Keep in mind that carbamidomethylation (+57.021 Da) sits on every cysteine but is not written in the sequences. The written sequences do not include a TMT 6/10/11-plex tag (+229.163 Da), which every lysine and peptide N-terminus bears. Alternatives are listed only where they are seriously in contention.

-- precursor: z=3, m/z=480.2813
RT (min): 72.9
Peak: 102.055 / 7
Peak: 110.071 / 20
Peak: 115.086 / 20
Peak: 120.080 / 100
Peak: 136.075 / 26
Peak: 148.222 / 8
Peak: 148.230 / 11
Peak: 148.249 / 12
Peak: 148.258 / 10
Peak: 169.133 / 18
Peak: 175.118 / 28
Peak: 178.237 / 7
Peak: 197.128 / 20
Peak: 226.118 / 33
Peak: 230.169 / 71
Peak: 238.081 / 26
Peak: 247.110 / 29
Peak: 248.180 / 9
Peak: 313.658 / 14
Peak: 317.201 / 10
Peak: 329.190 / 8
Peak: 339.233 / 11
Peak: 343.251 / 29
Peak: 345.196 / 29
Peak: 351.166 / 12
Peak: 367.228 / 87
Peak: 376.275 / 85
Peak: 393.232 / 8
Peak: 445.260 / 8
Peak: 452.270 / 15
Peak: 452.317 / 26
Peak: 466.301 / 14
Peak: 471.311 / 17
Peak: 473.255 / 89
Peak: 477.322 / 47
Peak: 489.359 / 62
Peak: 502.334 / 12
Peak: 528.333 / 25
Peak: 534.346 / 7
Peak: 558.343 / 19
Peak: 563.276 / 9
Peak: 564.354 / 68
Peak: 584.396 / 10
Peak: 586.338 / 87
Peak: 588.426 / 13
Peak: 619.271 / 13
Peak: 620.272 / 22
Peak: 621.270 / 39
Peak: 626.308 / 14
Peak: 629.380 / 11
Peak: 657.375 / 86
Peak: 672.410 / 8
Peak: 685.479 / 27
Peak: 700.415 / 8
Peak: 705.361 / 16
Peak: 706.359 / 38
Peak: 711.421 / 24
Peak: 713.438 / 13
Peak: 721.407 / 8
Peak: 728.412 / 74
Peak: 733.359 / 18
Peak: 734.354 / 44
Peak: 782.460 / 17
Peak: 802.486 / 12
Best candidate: DQIAAFSTK, 99%
PTMs: only the fixed ones; Mass error: -0.9 ppm; Backbone bonds with an ion: 8 of 8; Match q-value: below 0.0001; Source protein: Carbonic anhydrase (CA4, A0ABI7XS31); Position in protein: 248-256; Protein's organism: Felis catus; Measured neutral mass: 1437.822 Da
Labelled peaks: imm. F at 120.080; whole tag at 230.169; a1 at 317.201; b1 at 345.196; y1 at 376.275; a2 at 445.260; b2 at 473.255; y2 at 477.322; a3 at 558.343; y3 at 564.354; b3 at 586.338; a4 at 629.380; b4 at 657.375; a5 at 700.415; y4 at 711.421; b5 at 728.412; y5 at 782.460

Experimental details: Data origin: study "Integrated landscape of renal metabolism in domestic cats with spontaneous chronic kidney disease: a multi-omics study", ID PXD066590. The specimen is from Felis catus. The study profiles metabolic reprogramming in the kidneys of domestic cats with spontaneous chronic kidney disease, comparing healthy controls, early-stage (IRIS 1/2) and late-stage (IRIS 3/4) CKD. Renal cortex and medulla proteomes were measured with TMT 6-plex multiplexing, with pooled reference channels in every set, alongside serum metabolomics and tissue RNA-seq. Experimental condition: material: kidney cortex. Digestion was done with trypsin. The spectra were recorded on Orbitrap Fusion Lumos.